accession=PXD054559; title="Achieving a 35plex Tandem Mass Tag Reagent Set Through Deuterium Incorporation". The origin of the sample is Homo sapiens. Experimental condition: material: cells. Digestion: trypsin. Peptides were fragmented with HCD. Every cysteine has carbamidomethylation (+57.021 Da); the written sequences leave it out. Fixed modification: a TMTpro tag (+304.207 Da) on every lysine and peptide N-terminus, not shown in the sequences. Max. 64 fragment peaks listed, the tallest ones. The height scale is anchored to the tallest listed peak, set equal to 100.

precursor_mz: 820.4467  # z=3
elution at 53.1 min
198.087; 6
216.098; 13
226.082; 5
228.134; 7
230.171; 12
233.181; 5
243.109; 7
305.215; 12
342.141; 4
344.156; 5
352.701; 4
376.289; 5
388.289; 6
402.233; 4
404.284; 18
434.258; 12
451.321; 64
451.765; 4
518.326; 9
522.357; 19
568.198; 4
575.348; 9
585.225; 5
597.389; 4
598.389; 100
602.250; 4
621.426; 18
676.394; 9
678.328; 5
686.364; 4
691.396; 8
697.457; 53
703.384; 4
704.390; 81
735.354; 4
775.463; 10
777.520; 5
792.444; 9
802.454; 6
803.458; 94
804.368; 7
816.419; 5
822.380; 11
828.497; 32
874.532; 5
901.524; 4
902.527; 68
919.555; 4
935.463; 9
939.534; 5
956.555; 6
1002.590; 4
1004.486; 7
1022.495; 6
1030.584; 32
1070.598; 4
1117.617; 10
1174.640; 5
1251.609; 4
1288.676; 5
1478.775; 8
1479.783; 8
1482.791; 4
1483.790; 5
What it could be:
#1 VNGEVVQSGNTNQMVFK: 0.99
PTMs: only the fixed ones | Calculated mass: 2458.3135 Da | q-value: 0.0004 | From protein: Oxaloacetate tautomerase FAHD2A, mitochondrial (FAHD2A, Q96GK7) | Neutral mass: 2458.318 Da | Residues whose order the peaks leave open: none
Identified fragments:
198.087; 6 <internal-QS-H2O>
216.098; 13 <internal-QS>
226.082; 5 <unassigned>
228.134; 7 <internal-VQ>
230.171; 12 <unassigned>
233.181; 5 <unassigned>
243.109; 7 <internal-NQ>
305.215; 12 <cleaved tag>
342.141; 4 <unassigned>
344.156; 5 <internal-TNQ>
352.701; 4 <unassigned>
376.289; 5 <a1+>
388.289; 6 <unassigned>
402.233; 4 <unassigned>
404.284; 18 <b1+>
434.258; 12 <unassigned>
451.321; 64 <y1+>
451.765; 4 <unassigned>
518.326; 9 <b2+>
522.357; 19 <unassigned>
568.198; 4 <unassigned>
575.348; 9 <b3+>
585.225; 5 <unassigned>
597.389; 4 <unassigned>
598.389; 100 <y2+>
602.250; 4 <unassigned>
621.426; 18 <unassigned>
676.394; 9 <a4+>
678.328; 5 <unassigned>
686.364; 4 <unassigned>
691.396; 8 <unassigned>
697.457; 53 <y3+>
703.384; 4 <unassigned>
704.390; 81 <b4+>
735.354; 4 <unassigned>
775.463; 10 <a5+>
777.520; 5 <unassigned>
792.444; 9 <unassigned>
802.454; 6 <unassigned>
803.458; 94 <b5+>
804.368; 7 <unassigned>
816.419; 5 <unassigned>
822.380; 11 <unassigned>
828.497; 32 <y4+>
874.532; 5 <a6+>
901.524; 4 <unassigned>
902.527; 68 <b6+>
919.555; 4 <unassigned>
935.463; 9 <unassigned>
939.534; 5 <y5-NH3+>
956.555; 6 <y5+>
1002.590; 4 <a7+>
1004.486; 7 <unassigned>
1022.495; 6 <unassigned>
1030.584; 32 <b7+>
1070.598; 4 <y6+>
1117.617; 10 <b8+>
1174.640; 5 <b9+>
1251.609; 4 <unassigned>
1288.676; 5 <b10+>
1478.775; 8 <unassigned>
1479.783; 8 <unassigned>
1482.791; 4 <unassigned>
1483.790; 5 <unassigned>
Apparently also in the isolation window: EEDGSLSLDGADSTGVVAK [z=3] - 522.357 -> y2+; 621.426 -> y3+; 678.328 -> b3+; 777.520 -> y5+; 822.380 -> b5+; 935.463 -> b6+; 1022.495 -> b7+